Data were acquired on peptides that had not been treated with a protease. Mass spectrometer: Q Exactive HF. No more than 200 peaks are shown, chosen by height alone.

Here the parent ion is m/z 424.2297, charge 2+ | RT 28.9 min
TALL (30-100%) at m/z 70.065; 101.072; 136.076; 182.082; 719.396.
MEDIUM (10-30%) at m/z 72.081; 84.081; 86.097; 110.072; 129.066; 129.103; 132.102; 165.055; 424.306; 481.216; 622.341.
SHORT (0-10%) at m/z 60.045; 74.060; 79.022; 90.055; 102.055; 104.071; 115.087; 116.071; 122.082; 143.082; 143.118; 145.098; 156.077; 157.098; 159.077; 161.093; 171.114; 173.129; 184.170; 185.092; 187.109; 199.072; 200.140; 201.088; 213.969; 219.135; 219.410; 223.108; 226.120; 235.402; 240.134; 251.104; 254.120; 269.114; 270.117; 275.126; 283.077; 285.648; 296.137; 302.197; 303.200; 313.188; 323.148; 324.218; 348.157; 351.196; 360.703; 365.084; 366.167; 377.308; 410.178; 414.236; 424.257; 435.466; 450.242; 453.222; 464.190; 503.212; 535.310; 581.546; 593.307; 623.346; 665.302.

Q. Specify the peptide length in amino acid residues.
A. It has 9 residues.

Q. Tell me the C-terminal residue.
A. Leucine or isoleucine, written L/I.

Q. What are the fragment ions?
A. 132.102 = y1, 219.135 = y2, 535.310 = y5, 622.341 = y6, 719.396 = y7, 129.066 = b2, 226.120 = b3, 351.196 = y7-H2O++, 101.072 = a2, 157.098 = int PS-CO, 185.092 = int PS, 313.188 = int PSK, 414.236 = int PSKT, 60.045 = imm S, 70.065 = imm P, 74.060 = imm T, 84.081 = imm K-NH3, 86.097 = imm L/I, 623.346 = y6 isotope

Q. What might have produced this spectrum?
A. GAPSKTSSL
Chance of being right: 0.95

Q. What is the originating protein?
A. Serine/threonine-protein kinase MRCK beta (CDC42BPB, Q9Y5S2, Homo sapiens), residues 1184 to 1192.